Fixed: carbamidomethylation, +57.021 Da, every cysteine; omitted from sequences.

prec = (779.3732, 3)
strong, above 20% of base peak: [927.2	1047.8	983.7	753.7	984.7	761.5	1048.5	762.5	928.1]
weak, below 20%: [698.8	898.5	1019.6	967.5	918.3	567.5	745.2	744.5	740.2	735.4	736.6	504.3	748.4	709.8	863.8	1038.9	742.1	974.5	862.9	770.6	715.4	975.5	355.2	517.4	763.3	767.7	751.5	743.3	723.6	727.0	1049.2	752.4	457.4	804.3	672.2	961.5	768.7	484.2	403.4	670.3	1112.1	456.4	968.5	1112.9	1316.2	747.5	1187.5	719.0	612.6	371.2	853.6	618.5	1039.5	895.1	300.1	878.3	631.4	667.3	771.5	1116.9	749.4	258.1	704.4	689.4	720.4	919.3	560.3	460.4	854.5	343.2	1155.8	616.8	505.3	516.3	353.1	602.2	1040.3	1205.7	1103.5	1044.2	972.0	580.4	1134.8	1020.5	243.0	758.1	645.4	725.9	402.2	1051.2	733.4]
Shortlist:
#1 LEGALGADMTEDGDEKSVDKQK, probability 99%
Modifications: none
Elemental formula: C95H158N26O40S
Precursor error: +5.5 ppm
Source protein: Myoferlin (MYOF, A0A8C0N0J5)
Protein positions: 1081-1102
Species: Canis lupus
Precursor neutral mass: 2335.098 Da
Peak assignments: y6 704.4; y8 961.5; y10²⁺ 567.5; y13²⁺ 740.2; y16²⁺ 898.5; y17²⁺ 927.2; y18²⁺ 983.7; y20²⁺ 1047.8; y20³⁺ 698.8; b2 243.0; b3 300.1; b4 371.2; b5 484.2; b19²⁺ 967.5; y17-H2O²⁺ or y17-NH3²⁺ 918.3

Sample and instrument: The sample derives from Canis lupus familiaris. The digest was prepared with trypsin. Acquisition instrument: LTQ Orbitrap Elite. Low-resolution MS/MS; allow 0.5 m/z on fragment masses.